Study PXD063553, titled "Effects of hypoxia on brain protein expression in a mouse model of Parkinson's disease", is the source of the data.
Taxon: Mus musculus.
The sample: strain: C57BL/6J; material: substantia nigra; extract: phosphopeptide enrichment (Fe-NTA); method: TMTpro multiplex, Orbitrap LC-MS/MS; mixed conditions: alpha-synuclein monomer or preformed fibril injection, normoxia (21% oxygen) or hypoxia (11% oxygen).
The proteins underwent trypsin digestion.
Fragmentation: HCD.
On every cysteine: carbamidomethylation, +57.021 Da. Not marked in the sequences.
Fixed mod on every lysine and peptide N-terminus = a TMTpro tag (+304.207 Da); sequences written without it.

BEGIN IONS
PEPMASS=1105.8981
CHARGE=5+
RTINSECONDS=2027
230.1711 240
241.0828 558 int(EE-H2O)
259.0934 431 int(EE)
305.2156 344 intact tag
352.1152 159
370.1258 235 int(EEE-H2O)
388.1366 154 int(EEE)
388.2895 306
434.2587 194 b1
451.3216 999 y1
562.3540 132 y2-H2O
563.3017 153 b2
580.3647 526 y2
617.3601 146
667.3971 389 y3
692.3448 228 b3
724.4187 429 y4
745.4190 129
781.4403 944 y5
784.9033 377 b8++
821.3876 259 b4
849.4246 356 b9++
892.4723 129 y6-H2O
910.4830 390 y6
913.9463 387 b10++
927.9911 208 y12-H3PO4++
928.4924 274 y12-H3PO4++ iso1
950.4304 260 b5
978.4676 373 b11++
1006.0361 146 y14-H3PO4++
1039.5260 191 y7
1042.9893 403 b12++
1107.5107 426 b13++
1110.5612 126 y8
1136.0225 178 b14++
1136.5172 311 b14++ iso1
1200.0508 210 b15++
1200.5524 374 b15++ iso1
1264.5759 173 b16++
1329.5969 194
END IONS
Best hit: EEEEEGEKEEEEEGQEEEEEEDEGVKS(+79.97)DQAEEGGSEK
Confidence: 99%
Elemental formula: C197[13C]28H351N46[15N]8O103P
Calculated monoisotopic mass: 5524.4328 Da
Explained intensity: 91%
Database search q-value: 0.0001
Protein match: Neurofilament medium polypeptide (Nefm, P08553)
Protein positions: 511-547
Organism: Mus musculus